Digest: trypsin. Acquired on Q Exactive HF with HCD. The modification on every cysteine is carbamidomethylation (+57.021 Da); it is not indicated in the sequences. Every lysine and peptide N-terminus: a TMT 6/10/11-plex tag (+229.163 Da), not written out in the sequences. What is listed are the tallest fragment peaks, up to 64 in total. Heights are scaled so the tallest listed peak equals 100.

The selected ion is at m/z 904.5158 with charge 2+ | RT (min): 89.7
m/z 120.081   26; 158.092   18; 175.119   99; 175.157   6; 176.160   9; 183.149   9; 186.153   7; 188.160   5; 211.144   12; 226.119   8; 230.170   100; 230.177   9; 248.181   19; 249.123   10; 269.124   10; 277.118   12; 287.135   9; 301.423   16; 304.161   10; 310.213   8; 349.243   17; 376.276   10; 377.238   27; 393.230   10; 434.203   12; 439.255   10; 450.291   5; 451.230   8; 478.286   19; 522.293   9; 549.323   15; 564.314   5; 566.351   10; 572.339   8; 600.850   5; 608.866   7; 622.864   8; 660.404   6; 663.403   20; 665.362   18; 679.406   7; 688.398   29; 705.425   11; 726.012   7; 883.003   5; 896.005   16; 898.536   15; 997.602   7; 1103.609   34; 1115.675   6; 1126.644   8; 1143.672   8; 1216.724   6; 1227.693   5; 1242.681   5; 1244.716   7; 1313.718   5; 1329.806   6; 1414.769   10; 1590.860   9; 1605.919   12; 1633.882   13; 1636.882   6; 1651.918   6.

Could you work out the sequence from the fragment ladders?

Converting the precursor at m/z 904.5158 (2+) to neutral mass gives 1807.017 Da.

y series read C-terminus first; origin at water plus a proton (19.018):
y1 175.119: +156.101 = R
y2 304.161: +129.042 = E
y3 451.230: +147.069 = F
y4 564.314: +113.084 = L/I
y5 665.362: +101.048 = T
y 1103.609: +438.247 = a gap of unknown composition
Whole peptide (MH+) minus the last y ion: 704.42 = a gap of unknown composition

b series | from N-terminus | start H+ (1.007):
b1 377.238: +376.231 = F with the terminal +229.16
b2 478.286: +101.048 = T
b3 549.323: +71.037 = A
b4 705.425: +156.102 = R
b 1143.672: +438.247 = a gap of unknown composition
b 1244.716: +101.044 = T

From these steps alone: FTAR[438.247 Da]TLFER. Read L as L or I.

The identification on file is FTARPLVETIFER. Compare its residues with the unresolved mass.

- PLVE: calculated 438.248, observed 438.247
Peptide mass: 1807.020 Da (calculated).

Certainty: confident
Annotation: 120.081 imm F, 158.092 y1-NH3, 175.119 y1, 183.149 internal-PL-CO, 211.144 internal-PL, 230.170 cleaved tag, 249.123 internal-FE-CO, 277.118 internal-FE, 287.135 y2-NH3, 304.161 y2, 310.213 internal-PLV, 349.243 a1, 377.238 b1, 434.203 y3-NH3, 439.255 internal-PLVE, 450.291 a2, 451.230 y3, 478.286 b2, 549.323 b3, 564.314 y4, 572.339 b8^2, 622.864 b9^2, 665.362 y5, 679.406 b10^2, 688.398 b4-NH3, 705.425 b4, 896.005 prec-NH3^2, 898.536 b6-NH3, 997.602 b7-NH3, 1103.609 y9, 1115.675 a8, 1126.644 b8-NH3, 1143.672 b8, 1216.724 a9, 1227.693 b9-NH3, 1242.681 y10-NH3, 1244.716 b9, 1313.718 y11-NH3, 1414.769 y12-NH3